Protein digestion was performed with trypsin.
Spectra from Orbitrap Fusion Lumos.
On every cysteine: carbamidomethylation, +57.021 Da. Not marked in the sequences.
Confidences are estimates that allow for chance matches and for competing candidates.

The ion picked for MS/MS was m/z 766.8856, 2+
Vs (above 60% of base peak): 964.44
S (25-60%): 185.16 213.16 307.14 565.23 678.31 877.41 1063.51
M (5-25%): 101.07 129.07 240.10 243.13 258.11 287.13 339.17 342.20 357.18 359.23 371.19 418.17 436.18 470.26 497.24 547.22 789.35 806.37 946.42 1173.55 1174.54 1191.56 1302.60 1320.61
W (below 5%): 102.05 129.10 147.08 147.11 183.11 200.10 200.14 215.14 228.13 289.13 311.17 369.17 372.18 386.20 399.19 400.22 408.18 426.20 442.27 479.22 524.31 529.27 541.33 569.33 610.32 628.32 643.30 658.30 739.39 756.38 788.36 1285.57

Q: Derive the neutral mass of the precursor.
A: 1531.757 Da. Working: subtract the proton mass 1.00728 from the m/z, then multiply by 2.

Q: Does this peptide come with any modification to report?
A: No.

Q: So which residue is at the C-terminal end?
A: Residue: lysine (K).

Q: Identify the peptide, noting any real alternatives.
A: VLEQVSAQLEECK (99%)

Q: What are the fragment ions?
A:
| m/z | ion |
|---|---|
| 147.11 | y(1) |
| 307.14 | y(2) |
| 436.18 | y(3) |
| 565.23 | y(4) |
| 678.31 | y(5) |
| 806.37 | y(6) |
| 877.41 | y(7) |
| 964.44 | y(8) |
| 1063.51 | y(9) |
| 1191.56 | y(10) |
| 1320.61 | y(11) |
| 213.16 | b(2) |
| 342.20 | b(3) |
| 470.26 | b(4) |
| 569.33 | b(5) |
| 129.10 | y(1)-H2O |
| 289.13 | y(2)-H2O |
| 418.17 | y(3)-H2O |
| 547.22 | y(4)-H2O |
| 788.36 | y(6)-H2O |
| 789.35 | y(6)-NH3 |
| 946.42 | y(8)-H2O |
| 1173.55 | y(10)-H2O |
| 1174.54 | y(10)-NH3 |
| 1302.60 | y(11)-H2O |
| 185.16 | a(2) |
| 541.33 | a(5) |
| 200.10 | internal AQ |
| 200.14 | internal QV-CO |
| 215.14 | internal LE-CO |
| 228.13 | internal QV |
| 240.10 | internal EQ-H2O |
| 243.13 | internal LE |
| 258.11 | internal EQ |
| 287.13 | internal SAQ |
| 339.17 | internal EQV-H2O |
| 357.18 | internal EQV |
| 371.19 | internal LEQ |
| 372.18 | internal LEE |
| 386.20 | internal QVSA |
| 400.22 | internal SAQL |
| 101.07 | Imm-Q |
| 102.05 | Imm-E |

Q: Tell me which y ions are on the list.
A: y1, y2, y3, y4, y5, y6, y7, y8, y9, y10 and y11.